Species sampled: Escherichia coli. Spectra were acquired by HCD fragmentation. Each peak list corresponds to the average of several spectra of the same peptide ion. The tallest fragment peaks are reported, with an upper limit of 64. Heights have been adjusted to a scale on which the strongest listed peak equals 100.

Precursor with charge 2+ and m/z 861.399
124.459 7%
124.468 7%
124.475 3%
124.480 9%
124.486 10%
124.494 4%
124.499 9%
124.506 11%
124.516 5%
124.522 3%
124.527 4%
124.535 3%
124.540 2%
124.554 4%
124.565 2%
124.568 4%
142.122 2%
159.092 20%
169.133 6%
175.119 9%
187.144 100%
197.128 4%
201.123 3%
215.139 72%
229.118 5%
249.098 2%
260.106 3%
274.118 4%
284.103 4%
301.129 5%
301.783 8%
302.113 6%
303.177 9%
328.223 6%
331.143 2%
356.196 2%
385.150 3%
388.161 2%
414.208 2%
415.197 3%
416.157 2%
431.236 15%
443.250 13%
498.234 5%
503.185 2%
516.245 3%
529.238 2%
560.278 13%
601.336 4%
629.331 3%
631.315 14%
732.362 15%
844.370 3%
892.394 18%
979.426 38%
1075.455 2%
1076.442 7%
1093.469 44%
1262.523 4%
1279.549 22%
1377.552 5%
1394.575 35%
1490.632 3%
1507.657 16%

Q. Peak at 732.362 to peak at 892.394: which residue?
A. That is a gap of 160.032, so it matches cysteine (C) with carbamidomethylation (residue mass 160.031).

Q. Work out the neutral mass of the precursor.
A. From (m/z − 1.00728) × 2 we get 1720.783 Da.

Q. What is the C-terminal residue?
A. The residue is arginine (R).

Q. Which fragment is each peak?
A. y1+ at 175.119, y2+ at 303.177, y3+ at 431.236, y4+ at 560.278, y5+ at 631.315, y6+ at 732.362, y7+ at 892.394, y8+ at 979.426, y9+ at 1093.469, y10+ at 1279.549, y11+ at 1394.575, y12+ at 1507.657, b2+ at 215.139, b3+ at 328.223, b4+ at 443.250, b5+ at 629.331, y3-NH3+ at 414.208, y9-H2O+ at 1075.455, y9-NH3+ at 1076.442, y10-NH3+ at 1262.523, y11-NH3+ at 1377.552, y12-NH3+ at 1490.632, b2-H2O+ at 197.128, a2+ at 187.144, a5+ at 601.336, internal ID-CO at 201.123, internal ID at 229.118, internal DW-CO at 274.118, internal WN at 301.129, internal DW at 302.113, internal WNS at 388.161, internal IDW at 415.197, internal DWN at 416.157, internal DWNS at 503.185, internal IDWN at 529.238, W immonium at 159.092

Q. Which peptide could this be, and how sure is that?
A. TIIDWNSC[+57.0215]TAEQQR (confidence 0.99)

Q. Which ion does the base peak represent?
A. The peak at m/z 187.144 is assigned to a2+, which represents the first 2 residues (TI), charge 1+, minus CO.

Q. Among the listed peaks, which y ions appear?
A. y1, y2, y3, y4, y5, y6, y7, y8, y9, y10, y11 and y12.

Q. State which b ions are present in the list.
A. b2, b3, b4 and b5.

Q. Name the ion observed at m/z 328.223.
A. The ion at m/z 328.223 is b3+, corresponding to the first 3 residues (TII), charge 1+.